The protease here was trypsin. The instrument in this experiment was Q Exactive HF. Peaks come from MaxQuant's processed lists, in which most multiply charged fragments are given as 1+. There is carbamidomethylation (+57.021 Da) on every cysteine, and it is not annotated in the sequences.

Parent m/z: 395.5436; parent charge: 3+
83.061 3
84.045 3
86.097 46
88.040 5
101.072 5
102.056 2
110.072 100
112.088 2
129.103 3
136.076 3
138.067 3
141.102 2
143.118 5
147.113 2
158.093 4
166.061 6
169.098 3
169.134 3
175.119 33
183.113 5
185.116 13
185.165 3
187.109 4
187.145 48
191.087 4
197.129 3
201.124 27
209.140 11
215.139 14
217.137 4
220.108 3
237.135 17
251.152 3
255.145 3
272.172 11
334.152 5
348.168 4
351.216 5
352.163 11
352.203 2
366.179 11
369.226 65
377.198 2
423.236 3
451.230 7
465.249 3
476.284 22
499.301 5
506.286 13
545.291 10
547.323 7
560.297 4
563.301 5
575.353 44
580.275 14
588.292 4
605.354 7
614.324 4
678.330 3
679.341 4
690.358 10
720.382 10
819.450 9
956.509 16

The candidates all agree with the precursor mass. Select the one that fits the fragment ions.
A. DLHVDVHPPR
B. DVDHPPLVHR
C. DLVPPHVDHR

Choose A, DLHVDVHPPR.

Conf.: 0.99
Peak assignments:
- imm(L/I), 86.097
- a1, 88.040
- imm(H), 110.072
- imm(R-17), 112.088
- y1-17, 158.093
- y1, 175.119
- y3^2, 185.116
- a2, 201.124
- int. HV-28, 209.140
- int. HV, 237.135
- int. LH, 251.152
- y2-17, 255.145
- y2, 272.172
- b3-18, 348.168
- y3-18, 351.216
- int. HVD, 352.163
- y3-17, 352.203
- b3, 366.179
- y3, 369.226
- int. HVDV, 451.230
- b4, 465.249
- y4, 506.286
- b5, 580.275
- y5, 605.354
- b6, 679.341
- y6, 720.382
- y7, 819.450
- y8, 956.509